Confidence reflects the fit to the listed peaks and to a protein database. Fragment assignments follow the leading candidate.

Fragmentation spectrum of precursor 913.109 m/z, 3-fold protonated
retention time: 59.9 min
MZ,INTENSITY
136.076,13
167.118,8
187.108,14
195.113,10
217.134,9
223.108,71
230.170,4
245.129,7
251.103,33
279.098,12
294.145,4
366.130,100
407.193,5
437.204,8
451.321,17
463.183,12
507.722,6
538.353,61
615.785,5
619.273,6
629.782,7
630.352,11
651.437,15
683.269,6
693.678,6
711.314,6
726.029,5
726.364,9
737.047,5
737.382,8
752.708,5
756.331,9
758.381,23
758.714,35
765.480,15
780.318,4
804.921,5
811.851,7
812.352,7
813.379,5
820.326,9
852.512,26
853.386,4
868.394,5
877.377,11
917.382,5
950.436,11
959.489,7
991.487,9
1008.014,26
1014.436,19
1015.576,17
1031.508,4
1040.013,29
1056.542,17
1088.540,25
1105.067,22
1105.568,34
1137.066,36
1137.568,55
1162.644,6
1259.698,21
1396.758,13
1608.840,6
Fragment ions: immonium Y at 136.076; PP-28 internal at 167.118; PP internal at 195.113; PF-28 internal at 217.134; a2 at 223.108; PF internal at 245.129; b2 at 251.103; YD internal at 279.098; b3 at 366.130; y1 at 451.321; y2 at 538.353; y8^2+ at 630.352; y3 at 651.437; PPM(ox)EPD internal at 683.269; y4 at 765.480; y11^2+ at 804.921; y5 at 852.512; y14-64^2+ at 959.489; y14^2+ at 991.487; y15-64^2+ at 1008.014; y6 at 1015.576; y15-17^2+ at 1031.508; y15^2+ at 1040.013; y16-64^2+ at 1056.542; y16^2+ at 1088.540; y17-64^2+ at 1105.067; y17-64^2+ isotope at 1105.568; y17^2+ at 1137.066; y17^2+ isotope at 1137.568; y7 at 1162.644; y8 at 1259.698; y9 at 1396.758; y11 at 1608.840
Possible peptides: {"SYDVPPPPM(ox)EPDHPFYSNISK(tmtpro)": "confident"}
Chemical formula: C119[13C]7H182N26[15N]2O38S | Explained intensity: 74% | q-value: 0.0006 | Residues the ladder does not order: S1-Y2, P8-E10, P11-D12

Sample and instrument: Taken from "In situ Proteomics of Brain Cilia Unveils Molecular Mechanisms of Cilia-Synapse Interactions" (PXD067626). The sample was prepared from Mus musculus. Recorded for this sample: extract: streptavidin-enriched biotinylated proteins; fraction: fraction 4. The sample was digested using trypsin. Ions fragmented via HCD.